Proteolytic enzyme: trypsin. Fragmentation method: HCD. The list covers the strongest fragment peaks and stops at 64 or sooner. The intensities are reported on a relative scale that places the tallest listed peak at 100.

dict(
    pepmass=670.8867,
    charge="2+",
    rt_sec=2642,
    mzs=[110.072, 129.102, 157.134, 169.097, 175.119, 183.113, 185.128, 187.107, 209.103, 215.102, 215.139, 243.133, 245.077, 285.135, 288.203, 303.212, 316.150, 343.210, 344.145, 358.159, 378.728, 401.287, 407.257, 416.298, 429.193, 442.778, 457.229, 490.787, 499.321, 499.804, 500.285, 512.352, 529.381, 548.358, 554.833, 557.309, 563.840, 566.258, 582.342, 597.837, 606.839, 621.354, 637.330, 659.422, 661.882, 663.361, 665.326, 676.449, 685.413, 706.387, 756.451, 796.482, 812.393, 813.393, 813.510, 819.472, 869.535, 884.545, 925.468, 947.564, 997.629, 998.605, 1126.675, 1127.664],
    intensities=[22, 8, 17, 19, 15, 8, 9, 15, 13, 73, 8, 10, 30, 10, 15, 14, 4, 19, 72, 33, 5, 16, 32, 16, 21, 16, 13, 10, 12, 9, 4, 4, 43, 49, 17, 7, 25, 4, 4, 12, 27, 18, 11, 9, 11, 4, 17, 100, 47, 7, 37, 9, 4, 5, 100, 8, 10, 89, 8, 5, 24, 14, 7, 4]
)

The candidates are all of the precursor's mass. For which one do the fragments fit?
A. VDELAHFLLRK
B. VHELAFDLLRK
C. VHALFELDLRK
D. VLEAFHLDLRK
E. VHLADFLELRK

(A)
b and y ion matches: 20 for A, 7 for B, 5 for C, 6 for D and 5 for E.

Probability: 99%
Peak assignments: 303.212 (y2) | 416.298 (y3) | 529.381 (y4) | 676.449 (y5) | 813.510 (y6) | 407.257 (y6++) | 884.545 (y7) | 442.778 (y7++) | 997.629 (y8) | 499.321 (y8++) | 1126.675 (y9) | 563.840 (y9++) | 621.354 (y10++) | 215.102 (b2) | 344.145 (b3) | 457.229 (b4) | 665.326 (b6) | 812.393 (b7) | 925.468 (b8) | 597.837 (b10++) | 129.102 (y1-H2O) | 512.352 (y4-NH3) | 659.422 (y5-NH3) | 796.482 (y6-NH3) | 554.833 (y9-H2O++) | 187.107 (a2) | 316.150 (a3) | 637.330 (a6) | 661.882 (precursor-H2O++) | 157.134 (int(LA-CO)) | 185.128 (int(LA)) | 209.103 (int(AH)) | 215.139 (int(EL-CO)) | 243.133 (int(EL)) | 245.077 (int(DE)) | 285.135 (int(HF)) | 358.159 (int(DEL)) | 110.072 (immonium H)